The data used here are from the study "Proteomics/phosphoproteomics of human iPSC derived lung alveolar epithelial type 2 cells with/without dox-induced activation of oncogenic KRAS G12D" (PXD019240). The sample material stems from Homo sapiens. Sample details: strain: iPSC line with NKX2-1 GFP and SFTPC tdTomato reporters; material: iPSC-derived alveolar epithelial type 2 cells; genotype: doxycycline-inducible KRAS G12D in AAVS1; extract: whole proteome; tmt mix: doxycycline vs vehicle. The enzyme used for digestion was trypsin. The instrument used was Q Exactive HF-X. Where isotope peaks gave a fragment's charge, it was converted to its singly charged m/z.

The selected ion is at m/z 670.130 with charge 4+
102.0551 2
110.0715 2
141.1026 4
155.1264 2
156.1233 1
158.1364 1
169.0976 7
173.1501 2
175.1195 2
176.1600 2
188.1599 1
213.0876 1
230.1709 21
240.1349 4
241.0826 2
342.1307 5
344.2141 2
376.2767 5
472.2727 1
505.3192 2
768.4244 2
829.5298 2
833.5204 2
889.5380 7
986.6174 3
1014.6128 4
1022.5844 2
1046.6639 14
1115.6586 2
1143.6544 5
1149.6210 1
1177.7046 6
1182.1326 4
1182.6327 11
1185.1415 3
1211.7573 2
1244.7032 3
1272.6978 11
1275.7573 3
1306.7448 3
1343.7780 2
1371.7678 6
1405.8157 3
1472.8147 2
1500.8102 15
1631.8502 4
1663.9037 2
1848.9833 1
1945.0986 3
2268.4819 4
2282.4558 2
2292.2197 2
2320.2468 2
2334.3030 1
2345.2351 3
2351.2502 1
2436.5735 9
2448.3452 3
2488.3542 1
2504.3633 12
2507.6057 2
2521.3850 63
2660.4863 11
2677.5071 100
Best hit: [+229.1629]-NQK[+229.1629]GQEEVEMPSK[+229.1629]EK[+229.1629]
Estimated probability: 99%
Alternative assignments: none close
Share of listed intensity explained: 54%
Taxon: Homo sapiens
Observed mass: 2676.491 Da
Residues the ladder does not order: G4-Q5, P11-K13
Interpreted peaks: 376.2767 is y1, 505.3192 is y2, 1046.6639 is y5, 1177.7046 is y6, 1306.7448 is y7, 1405.8157 is y8, 1663.9037 is y10, 1848.9833 is y12, 2334.3030 is y14, 344.2141 is b1, 472.2727 is b2, 829.5298 is b3, 1014.6128 is b5, 1143.6544 is b6, 1272.6978 is b7, 1371.7678 is b8, 1500.8102 is b9, 1631.8502 is b10, 986.6174 is a5, 1115.6586 is a6, 1244.7032 is a7, 1343.7780 is a8, 1472.8147 is a9, 2677.5071 is p, 102.0551 is E immonium, 230.1709 is intact tag